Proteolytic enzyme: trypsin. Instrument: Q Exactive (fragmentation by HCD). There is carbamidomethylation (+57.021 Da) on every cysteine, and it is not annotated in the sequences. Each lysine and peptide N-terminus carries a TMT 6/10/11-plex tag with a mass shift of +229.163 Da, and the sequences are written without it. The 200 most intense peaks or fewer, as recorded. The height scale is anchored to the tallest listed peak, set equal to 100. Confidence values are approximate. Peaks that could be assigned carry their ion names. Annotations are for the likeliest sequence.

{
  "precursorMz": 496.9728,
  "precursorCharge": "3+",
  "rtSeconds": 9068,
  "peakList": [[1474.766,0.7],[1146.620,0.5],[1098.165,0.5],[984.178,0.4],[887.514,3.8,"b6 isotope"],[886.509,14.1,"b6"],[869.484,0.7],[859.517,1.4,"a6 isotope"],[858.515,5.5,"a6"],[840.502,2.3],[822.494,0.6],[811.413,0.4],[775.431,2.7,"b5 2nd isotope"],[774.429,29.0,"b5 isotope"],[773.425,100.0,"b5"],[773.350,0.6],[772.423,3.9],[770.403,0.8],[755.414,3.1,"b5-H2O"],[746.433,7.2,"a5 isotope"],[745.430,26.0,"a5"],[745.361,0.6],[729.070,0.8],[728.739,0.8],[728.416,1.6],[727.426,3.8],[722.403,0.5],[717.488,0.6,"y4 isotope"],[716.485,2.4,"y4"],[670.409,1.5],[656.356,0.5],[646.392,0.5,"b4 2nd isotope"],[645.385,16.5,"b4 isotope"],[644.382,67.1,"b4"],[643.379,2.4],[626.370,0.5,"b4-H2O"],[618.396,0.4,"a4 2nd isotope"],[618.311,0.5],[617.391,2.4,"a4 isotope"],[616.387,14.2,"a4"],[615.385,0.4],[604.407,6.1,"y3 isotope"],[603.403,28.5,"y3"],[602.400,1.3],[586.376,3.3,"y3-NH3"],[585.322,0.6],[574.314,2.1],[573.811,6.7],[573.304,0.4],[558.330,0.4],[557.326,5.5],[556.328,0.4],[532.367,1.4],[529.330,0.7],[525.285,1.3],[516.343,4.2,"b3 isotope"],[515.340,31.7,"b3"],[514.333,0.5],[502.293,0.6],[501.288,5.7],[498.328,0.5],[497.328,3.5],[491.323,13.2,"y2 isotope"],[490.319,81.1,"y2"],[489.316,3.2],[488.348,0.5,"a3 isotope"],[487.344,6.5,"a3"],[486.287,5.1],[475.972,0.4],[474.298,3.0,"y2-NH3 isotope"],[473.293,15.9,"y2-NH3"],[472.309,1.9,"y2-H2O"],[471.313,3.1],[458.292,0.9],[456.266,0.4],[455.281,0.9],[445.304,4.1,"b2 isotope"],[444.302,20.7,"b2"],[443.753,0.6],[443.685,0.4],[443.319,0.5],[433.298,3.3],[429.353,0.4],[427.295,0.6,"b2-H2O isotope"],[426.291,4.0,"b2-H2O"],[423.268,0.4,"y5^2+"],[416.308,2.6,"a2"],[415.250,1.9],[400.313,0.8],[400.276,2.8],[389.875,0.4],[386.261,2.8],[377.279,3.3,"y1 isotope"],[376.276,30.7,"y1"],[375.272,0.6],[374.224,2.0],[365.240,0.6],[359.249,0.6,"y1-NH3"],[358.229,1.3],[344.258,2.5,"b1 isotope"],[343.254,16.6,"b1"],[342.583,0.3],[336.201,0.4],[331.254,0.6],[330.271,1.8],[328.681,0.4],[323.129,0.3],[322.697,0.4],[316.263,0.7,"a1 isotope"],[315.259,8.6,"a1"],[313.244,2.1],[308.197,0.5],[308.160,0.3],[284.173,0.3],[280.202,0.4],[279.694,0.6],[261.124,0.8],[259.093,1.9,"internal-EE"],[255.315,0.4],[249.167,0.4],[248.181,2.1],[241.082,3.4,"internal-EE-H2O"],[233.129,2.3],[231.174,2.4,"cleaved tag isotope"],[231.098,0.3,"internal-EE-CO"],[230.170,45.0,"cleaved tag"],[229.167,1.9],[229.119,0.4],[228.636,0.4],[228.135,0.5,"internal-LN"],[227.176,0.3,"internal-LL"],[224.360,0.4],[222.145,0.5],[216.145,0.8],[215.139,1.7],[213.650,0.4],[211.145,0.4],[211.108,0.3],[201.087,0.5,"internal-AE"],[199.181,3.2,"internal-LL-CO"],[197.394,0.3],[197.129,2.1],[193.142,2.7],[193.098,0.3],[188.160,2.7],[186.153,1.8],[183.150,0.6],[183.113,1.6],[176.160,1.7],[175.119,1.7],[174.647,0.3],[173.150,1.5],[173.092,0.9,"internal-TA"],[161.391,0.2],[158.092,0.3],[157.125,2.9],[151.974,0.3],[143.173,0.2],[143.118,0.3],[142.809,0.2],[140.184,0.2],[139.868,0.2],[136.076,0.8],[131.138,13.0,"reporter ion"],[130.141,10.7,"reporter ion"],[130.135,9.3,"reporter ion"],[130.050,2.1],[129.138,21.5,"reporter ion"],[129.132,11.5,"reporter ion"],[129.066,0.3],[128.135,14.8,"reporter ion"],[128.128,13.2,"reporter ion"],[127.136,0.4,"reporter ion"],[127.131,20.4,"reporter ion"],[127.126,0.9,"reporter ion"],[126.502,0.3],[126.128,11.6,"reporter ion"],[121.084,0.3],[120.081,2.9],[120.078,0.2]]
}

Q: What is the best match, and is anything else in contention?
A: {"LTAEELLNK": "high"}

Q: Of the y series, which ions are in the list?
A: y1, y2, y3, y4 and y5.

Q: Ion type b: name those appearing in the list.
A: b1, b2, b3, b4, b5 and b6.

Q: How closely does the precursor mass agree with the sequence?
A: The calculated m/z is 496.9728, so the error is +0.1 ppm.

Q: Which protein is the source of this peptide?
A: AP2-associated protein kinase 1 (AAK1, Q2M2I8), residues 706 to 714.